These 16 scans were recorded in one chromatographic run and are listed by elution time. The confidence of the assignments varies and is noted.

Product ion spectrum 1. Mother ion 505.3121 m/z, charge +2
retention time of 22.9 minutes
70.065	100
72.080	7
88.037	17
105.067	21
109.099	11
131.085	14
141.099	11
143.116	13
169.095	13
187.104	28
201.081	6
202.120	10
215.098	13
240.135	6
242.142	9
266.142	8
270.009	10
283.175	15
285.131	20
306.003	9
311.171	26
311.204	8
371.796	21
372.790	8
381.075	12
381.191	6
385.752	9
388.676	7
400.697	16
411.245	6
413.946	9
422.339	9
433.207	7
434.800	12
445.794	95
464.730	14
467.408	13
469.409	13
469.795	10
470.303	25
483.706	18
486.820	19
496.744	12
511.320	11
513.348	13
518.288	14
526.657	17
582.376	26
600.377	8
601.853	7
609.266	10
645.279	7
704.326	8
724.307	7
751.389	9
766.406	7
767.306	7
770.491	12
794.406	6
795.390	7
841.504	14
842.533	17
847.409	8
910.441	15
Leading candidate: APAAVSIKPR
Certainty: 99%
Lower-ranked matches: none close
Theoretical neutral mass: 1008.6080 Da; Explained intensity: 26%; Bond coverage: 6 of 9; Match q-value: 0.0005
Peaks accounted for: imm. P (70.065), y5-H2O (582.376), b4 (311.171), a4 (283.175), y4 (513.348), b2 (169.095), y7 (770.491), y9++ (469.795), y7++ (385.752), y5 (600.377), imm. V (72.080), b3 (240.135)

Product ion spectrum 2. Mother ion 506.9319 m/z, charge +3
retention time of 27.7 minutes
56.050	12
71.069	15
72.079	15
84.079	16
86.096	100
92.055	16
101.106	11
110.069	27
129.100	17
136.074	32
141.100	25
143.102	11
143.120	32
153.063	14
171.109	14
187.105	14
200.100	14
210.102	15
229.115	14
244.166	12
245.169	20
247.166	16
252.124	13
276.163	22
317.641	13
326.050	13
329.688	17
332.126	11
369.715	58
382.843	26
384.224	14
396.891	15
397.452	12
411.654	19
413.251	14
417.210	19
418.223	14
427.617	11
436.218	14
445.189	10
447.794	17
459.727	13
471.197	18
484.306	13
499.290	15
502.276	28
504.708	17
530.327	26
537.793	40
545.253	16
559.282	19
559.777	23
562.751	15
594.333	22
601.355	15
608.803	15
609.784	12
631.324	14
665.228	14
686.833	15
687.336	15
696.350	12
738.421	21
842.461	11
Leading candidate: [Gln->pyro-Glu]-QGYIAHQHAQVVGK
Certainty: 99%
Lower-ranked matches: none close
Theoretical neutral mass: 1517.7739 Da; Explained intensity: 41%; Bond coverage: 8 of 13; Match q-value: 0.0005
Peaks accounted for: imm. L/I (86.096), y7++ (369.715), y10++ (537.793), imm. Y (136.074), y9++ (502.276), imm. H (110.069), y5 (530.327), y11++ (594.333), y7 (738.421), y1-H2O (129.100), b11++ (608.803), imm. V (72.079), y6 (601.355), b13++ M+1 (687.336), b13++ (686.833), internal-QVVG (384.224), y2-NH3 (187.105), b3 (332.126), imm. K (101.106)

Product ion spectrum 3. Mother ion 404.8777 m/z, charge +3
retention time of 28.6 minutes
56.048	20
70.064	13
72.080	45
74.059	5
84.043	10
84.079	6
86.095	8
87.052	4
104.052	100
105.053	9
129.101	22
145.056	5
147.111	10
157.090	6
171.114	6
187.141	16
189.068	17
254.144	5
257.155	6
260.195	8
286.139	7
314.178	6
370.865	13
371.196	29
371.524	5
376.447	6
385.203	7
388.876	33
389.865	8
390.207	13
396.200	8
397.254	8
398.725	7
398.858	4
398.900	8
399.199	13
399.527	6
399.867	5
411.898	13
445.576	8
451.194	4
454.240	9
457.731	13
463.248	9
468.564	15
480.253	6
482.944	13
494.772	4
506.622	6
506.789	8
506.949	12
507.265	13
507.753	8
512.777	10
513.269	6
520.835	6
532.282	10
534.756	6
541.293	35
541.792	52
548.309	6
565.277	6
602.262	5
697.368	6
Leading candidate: MGVEVYHHLK
Certainty: 99%
Lower-ranked matches: none close
Theoretical neutral mass: 1211.6121 Da; Explained intensity: 47%; Bond coverage: 8 of 9; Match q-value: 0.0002
Peaks accounted for: imm. M (104.052), imm. V (72.080), y9++ (541.293), y1-H2O (129.101), b2 (189.068), y6-NH3++ (390.207), precursor-NH3+++ (399.199), y1 (147.111), y9-H2O++ (532.282), imm. E-H2O (84.043), y8++ (512.777), y7-H2O++ (454.240), y7++ (463.248), imm. M M+1 (105.053), y3 (397.254), imm. L/I (86.095), y2 (260.195), internal-GVE (286.139), y6++ (398.725), internal-GVEV (385.203), y5 (697.368), imm. K-NH3 (84.079), y1++ (74.059)

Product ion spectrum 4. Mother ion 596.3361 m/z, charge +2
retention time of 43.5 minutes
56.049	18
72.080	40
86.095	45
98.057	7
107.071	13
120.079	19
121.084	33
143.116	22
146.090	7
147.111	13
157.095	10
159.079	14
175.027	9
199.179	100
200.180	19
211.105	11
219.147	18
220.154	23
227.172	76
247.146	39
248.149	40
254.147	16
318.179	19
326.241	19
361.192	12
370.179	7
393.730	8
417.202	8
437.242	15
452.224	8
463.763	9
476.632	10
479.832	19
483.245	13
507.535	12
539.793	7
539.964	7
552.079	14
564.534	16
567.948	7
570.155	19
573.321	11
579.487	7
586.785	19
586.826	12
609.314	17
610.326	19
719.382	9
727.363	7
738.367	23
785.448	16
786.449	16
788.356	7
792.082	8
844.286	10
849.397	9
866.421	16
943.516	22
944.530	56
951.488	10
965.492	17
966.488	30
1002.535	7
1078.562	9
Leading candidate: ILVQEGIYEK
Certainty: 99%
Lower-ranked matches: none close
Theoretical neutral mass: 1190.6547 Da; Explained intensity: 34%; Bond coverage: 6 of 9; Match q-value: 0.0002
Peaks accounted for: a2 (199.179), b2 (227.172), imm. L/I (86.095), imm. V (72.080), y6 (738.367), b3 (326.241), y8 (965.492), y5 (609.314), y7 (866.421), y8++ (483.245), y1 (147.111), y9 (1078.562), y7-NH3 (849.397), y9++ (539.793)

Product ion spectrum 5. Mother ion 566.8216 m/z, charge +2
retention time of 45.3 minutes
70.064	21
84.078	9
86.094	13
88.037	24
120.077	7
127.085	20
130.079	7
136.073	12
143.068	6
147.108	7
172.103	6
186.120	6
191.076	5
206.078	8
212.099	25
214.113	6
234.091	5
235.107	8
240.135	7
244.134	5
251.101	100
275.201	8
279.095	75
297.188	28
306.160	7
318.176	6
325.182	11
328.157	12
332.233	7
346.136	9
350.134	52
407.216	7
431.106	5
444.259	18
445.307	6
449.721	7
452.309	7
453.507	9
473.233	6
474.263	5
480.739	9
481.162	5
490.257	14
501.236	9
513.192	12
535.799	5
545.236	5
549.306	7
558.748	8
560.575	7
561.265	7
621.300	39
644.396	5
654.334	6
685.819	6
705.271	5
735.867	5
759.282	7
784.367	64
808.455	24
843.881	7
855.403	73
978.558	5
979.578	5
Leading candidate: GPGLFSEIGKK
Certainty: 90%
Lower-ranked matches: none close
Theoretical neutral mass: 1131.6288 Da; Explained intensity: 19%; Bond coverage: 6 of 10; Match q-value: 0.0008
Peaks accounted for: a4 (297.188), b3 (212.099), y7 (808.455), imm. P (70.064), a2 (127.085), imm. L/I (86.094), b4 (325.182), y2 (275.201), y3 (332.233), imm. F (120.077), y4 (445.307), y9 (978.558)

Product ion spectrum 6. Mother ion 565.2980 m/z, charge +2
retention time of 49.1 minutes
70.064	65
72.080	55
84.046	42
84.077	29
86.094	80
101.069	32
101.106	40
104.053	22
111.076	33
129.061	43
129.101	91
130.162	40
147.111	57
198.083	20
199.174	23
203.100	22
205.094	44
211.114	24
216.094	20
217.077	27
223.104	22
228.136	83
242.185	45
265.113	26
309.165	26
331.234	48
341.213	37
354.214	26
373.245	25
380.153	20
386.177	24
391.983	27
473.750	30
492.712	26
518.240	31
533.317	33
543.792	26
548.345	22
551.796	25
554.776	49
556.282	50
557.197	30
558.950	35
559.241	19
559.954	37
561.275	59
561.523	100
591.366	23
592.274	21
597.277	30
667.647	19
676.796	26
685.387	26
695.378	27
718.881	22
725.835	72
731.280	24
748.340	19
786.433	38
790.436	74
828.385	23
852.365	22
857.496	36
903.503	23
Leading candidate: TNMHLSWIK
Certainty: 85%
Lower-ranked matches: none close
Theoretical neutral mass: 1128.5750 Da; Explained intensity: 20%; Bond coverage: 3 of 8; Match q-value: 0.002
Peaks accounted for: y1-H2O (129.101), imm. L/I (86.094), y1 (147.111), precursor-H2O++ (556.282), y2-H2O (242.185), imm. K (101.106), y4 (533.317), b5 (597.277), imm. M (104.053), b2 (216.094)

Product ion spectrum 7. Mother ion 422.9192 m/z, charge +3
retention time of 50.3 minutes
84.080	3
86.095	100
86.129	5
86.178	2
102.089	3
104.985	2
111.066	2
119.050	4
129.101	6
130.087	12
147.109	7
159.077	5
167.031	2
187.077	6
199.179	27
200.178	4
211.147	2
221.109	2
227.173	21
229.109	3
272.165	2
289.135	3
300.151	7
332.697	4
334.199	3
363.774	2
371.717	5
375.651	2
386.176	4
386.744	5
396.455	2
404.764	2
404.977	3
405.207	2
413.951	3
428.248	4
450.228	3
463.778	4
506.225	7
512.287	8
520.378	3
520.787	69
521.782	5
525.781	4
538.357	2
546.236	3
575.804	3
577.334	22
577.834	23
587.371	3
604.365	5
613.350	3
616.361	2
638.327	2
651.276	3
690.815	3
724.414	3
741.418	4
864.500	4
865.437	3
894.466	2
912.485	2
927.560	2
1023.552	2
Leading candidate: IIDAIHSGSLLK
Certainty: 90%
Lower-ranked matches: none close
Theoretical neutral mass: 1265.7343 Da; Explained intensity: 65%; Bond coverage: 5 of 11; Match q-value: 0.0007
Peaks accounted for: imm. L/I (86.095), y10++ (520.787), a2 (199.179), y11++ M+1 (577.834), y11++ (577.334), b2 (227.173), y1-NH3 (130.087), y10-NH3++ (512.287), y1-H2O (129.101), y6 (604.365), y7 (741.418), imm. K-NH3 (84.080), b9 (894.466), y10-NH3 (1023.552)

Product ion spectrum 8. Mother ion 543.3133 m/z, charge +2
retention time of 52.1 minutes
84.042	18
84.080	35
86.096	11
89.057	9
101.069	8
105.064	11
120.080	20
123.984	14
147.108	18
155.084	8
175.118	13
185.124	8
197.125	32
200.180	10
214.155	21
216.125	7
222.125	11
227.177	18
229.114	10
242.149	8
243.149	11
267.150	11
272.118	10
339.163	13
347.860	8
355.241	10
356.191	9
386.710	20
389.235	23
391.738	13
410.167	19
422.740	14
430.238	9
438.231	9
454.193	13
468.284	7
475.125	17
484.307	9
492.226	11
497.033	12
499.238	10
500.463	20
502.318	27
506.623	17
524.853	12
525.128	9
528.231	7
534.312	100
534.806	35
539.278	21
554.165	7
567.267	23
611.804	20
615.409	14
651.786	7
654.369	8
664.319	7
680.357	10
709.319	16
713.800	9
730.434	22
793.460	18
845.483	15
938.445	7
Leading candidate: QLNDLLIEK
Certainty: 99%
Lower-ranked matches: none close
Theoretical neutral mass: 1084.6128 Da; Explained intensity: 43%; Bond coverage: 5 of 8; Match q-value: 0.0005
Peaks accounted for: precursor-H2O++ (534.312), imm. K-NH3 (84.080), precursor-NH3++ (534.806), y4 (502.318), y3 (389.235), b5-NH3 (567.267), y6 (730.434), a2 (214.155), b7-NH3 (793.460), y5 (615.409), y7++ (422.740), b3-NH3 (339.163), b4-NH3 (454.193), imm. L/I (86.096), y4-NH3++ (243.149), b6-NH3 (680.357), b3 (356.191), y4-H2O (484.307), b2 (242.149)

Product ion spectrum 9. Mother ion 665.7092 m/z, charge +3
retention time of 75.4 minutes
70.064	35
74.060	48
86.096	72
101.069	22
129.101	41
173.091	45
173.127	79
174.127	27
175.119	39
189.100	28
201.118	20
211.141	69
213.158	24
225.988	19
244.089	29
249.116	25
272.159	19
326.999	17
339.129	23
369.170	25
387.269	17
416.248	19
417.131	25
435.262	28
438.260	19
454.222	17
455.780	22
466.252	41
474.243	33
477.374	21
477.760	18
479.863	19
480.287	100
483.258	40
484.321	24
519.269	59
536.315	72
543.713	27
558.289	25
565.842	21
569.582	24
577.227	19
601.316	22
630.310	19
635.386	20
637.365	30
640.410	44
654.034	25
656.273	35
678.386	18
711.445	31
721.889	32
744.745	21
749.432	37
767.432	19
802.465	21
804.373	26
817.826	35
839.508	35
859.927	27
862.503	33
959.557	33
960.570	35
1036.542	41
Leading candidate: LIHLNSATDAPLNVTFIR
Certainty: 90%
Lower-ranked matches: none close
Theoretical neutral mass: 1994.0949 Da; Explained intensity: 33%; Bond coverage: 8 of 17; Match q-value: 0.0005
Peaks accounted for: y8++ (480.287), y4 (536.315), imm. L/I (86.096), imm. T (74.060), b10 (1036.542), b9++ (483.258), y1 (175.119), b7 (749.432), imm. P (70.064), b9-H2O++ (474.243), y8 (959.557), y7 (862.503), b14-NH3++ (721.889), b11-H2O++ (558.289), y5 (635.386), b6 (678.386)

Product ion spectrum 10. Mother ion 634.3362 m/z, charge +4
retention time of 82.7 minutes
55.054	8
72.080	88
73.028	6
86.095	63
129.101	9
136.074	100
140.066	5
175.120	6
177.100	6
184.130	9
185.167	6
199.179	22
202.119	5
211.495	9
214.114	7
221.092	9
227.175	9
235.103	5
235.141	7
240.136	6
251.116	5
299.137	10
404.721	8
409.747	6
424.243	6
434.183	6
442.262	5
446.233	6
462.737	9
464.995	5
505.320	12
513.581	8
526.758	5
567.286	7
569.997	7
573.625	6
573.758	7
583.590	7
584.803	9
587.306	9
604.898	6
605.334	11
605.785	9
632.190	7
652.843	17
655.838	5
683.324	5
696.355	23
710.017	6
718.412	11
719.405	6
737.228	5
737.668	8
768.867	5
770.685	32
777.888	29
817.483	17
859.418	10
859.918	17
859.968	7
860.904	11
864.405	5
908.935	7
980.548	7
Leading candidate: [Acetyl]-ATKVYIVYYSMYGHVEKLAEK
Certainty: 90%
Lower-ranked matches: none close
Theoretical neutral mass: 2533.2927 Da; Explained intensity: 56%; Bond coverage: 9 of 20; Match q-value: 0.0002
Peaks accounted for: imm. Y (136.074), imm. V (72.080), imm. L/I (86.095), y13++ (777.888), y12++ (696.355), b7 (817.483), y11++ (652.843), b14++ (859.918), b5 (605.334), b6 (718.412), y14++ (859.418), y10++ (587.306), y1-H2O (129.101), internal-YG (221.092), y15++ (908.935), b8 (980.548), b14+++ (573.625), y13-H2O++ (768.867), b4 (442.262)

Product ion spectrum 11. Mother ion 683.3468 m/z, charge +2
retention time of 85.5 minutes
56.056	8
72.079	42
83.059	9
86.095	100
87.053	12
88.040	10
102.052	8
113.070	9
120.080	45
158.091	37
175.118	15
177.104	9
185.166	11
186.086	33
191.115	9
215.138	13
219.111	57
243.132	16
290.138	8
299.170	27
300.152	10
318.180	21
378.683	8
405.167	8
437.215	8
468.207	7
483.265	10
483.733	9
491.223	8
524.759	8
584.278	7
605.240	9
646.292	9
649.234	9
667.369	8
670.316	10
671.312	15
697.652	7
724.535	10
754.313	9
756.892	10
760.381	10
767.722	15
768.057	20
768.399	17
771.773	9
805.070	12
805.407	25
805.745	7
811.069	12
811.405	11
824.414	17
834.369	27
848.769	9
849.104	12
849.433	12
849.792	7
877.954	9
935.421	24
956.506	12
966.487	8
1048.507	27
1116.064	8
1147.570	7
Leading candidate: AFVLTYSFFDR
Certainty: 99%
Lower-ranked matches: none close
Theoretical neutral mass: 1364.6765 Da; Explained intensity: 47%; Bond coverage: 8 of 10; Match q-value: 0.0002
Peaks accounted for: imm. L/I (86.095), b2 (219.111), imm. F (120.080), imm. V (72.079), y1-NH3 (158.091), y8 (1048.507), y6 (834.369), y7 (935.421), b3 (318.180), y1 (175.118), y5 (671.312), internal-LT (215.138), a2 (191.115), y3 (437.215), y8++ (524.759), y9 (1147.570), y4 (584.278)

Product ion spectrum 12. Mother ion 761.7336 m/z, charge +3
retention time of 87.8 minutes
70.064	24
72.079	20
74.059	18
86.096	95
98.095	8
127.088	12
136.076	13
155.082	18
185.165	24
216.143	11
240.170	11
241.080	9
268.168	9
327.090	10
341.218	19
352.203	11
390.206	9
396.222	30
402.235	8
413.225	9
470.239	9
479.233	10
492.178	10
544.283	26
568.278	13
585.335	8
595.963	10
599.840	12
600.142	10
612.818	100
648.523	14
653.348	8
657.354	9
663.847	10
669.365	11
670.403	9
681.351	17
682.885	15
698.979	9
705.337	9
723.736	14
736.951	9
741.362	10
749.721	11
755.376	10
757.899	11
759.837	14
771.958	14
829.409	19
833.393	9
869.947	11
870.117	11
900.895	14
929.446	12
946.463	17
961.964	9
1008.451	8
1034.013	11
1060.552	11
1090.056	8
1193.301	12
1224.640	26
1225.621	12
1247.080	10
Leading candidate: IVQMMTEIIPGLQGDLPANSR
Certainty: 90%
Lower-ranked matches: none close
Theoretical neutral mass: 2282.1763 Da; Explained intensity: 51%; Bond coverage: 7 of 20; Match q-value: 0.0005
Peaks accounted for: y12++ (612.818), imm. L/I (86.096), internal-PGLQ (396.222), y12 (1224.640), y5 (544.283), imm. P (70.064), a2 (185.165), imm. V (72.079), b3 (341.218), y8 (829.409), internal-PG (155.082), imm. T (74.059), b8 (946.463), b8-NH3 (929.446), y13++ (669.365), y9++ (479.233), y7-NH3 (755.376), y9-H2O++ (470.239), b7 (833.393)

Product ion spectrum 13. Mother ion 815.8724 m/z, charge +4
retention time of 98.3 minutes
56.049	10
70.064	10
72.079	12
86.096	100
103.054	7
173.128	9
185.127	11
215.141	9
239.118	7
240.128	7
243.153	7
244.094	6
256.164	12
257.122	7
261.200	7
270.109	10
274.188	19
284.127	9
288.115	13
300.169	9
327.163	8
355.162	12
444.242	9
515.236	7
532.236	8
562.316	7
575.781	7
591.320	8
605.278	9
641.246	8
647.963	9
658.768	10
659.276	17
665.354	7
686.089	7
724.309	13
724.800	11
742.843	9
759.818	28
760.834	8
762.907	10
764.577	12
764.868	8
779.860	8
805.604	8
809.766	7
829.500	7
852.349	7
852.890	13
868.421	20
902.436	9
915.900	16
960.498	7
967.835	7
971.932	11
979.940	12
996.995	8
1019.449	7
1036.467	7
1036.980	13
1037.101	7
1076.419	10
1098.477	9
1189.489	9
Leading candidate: ATDLMDDENALLQQALAMSMDDPASSHDVR
Certainty: 90%
Lower-ranked matches: none close
Theoretical neutral mass: 3259.4431 Da; Explained intensity: 47%; Bond coverage: 12 of 29; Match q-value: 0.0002
Peaks accounted for: imm. L/I (86.096), y14++ (759.818), y8 (868.421), y2 (274.188), y17++ (915.900), b3 (288.115), y13++ (724.309), internal-ALA (256.164), imm. V (72.079), y18++ (979.940), internal-AL (185.127), y12++ (658.768), imm. P (70.064), b3-H2O (270.109), b10 (1076.419), b11 (1189.489), y10 (1098.477), b5 (532.236), internal-QQ (257.122), y19++ (1036.467)

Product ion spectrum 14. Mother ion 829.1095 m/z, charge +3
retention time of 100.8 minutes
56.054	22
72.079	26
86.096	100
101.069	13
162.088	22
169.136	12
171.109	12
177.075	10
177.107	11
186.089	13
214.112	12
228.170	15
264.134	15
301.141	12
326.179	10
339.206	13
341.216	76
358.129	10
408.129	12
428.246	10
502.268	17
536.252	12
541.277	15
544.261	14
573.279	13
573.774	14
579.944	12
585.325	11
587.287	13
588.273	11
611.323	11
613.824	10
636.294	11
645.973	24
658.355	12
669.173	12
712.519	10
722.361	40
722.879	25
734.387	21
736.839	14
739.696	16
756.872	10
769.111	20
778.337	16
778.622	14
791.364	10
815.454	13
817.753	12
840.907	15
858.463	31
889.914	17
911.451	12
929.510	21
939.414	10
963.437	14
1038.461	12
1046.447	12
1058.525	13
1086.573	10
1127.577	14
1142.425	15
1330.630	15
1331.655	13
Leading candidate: VASVNLC[Carbamidomethyl]SNISGQILASLVMSPPK
Certainty: 90%
Lower-ranked matches: none close
Theoretical neutral mass: 2484.3080 Da; Explained intensity: 33%; Bond coverage: 8 of 23; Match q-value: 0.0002
Peaks accounted for: imm. L/I (86.096), y3 (341.216), y8 (858.463), imm. V (72.079), y9 (929.510), y5-H2O (541.277), b13 (1330.630), b10 (1058.525), b4-H2O (339.206), imm. Q (101.069), b2 (171.109), y6 (658.355), y4 (428.246)

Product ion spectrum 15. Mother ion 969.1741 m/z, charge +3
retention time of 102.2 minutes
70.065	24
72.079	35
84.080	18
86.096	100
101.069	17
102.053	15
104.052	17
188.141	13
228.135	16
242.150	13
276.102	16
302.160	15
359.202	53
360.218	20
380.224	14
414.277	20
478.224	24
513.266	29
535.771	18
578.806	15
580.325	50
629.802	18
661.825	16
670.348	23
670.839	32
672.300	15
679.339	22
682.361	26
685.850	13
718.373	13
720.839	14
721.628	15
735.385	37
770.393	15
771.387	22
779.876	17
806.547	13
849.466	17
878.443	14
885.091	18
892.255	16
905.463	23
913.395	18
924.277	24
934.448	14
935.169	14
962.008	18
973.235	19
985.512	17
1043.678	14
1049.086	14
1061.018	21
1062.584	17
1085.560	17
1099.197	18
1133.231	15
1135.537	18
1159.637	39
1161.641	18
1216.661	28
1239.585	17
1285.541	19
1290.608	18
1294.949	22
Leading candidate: TSLDGLVSHFDSVISMGPTIIYNVPSR
Certainty: 60%
Lower-ranked matches: none close
Peaks accounted for: imm. L/I (86.096), y3 (359.202), y10++ (580.325), y10 (1159.637), imm. V (72.079), y11 (1216.661), imm. P (70.065), y9 (1062.584), imm. M (104.052), b15++ (779.876), internal-SMG (276.102)

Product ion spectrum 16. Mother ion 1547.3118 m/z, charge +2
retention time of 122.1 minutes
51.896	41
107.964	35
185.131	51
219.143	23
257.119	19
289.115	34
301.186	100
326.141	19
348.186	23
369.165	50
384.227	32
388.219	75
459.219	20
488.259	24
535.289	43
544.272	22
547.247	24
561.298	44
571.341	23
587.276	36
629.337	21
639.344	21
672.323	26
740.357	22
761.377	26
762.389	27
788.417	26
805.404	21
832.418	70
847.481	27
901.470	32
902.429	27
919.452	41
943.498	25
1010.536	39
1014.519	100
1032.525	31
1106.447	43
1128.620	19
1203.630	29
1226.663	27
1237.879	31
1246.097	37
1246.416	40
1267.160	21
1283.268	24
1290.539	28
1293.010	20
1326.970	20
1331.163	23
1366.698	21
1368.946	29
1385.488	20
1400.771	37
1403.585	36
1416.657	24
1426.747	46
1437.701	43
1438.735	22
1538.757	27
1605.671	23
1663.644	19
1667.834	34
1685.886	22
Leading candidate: NLSFVEAASLPLALETAYGGLELAQFSPGK
Certainty: 90%
Lower-ranked matches: none close
Theoretical neutral mass: 3092.6070 Da; Explained intensity: 38%; Bond coverage: 13 of 29; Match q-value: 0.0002
Peaks accounted for: y3 (301.186), b10-H2O (1014.519), y4 (388.219), b8 (832.418), b5 (561.298), y5 (535.289), b9 (919.452), y16 (1667.834), b10 (1032.525), y12 (1203.630), b9-NH3 (902.429), y8 (847.481), y15 (1538.757), b6-H2O (672.323), b7 (761.377), b5-NH3 (544.272), y25++ (1267.160), y13 (1366.698), y11-H2O (1128.620)

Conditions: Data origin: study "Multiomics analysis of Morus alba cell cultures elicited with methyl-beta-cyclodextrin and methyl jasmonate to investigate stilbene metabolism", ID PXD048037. Sampled organism(s): Morus alba. The peptides come from proteins digested with trypsin. Data were collected with CID fragmentation on 6550 iFunnel Q-TOF LC/MS.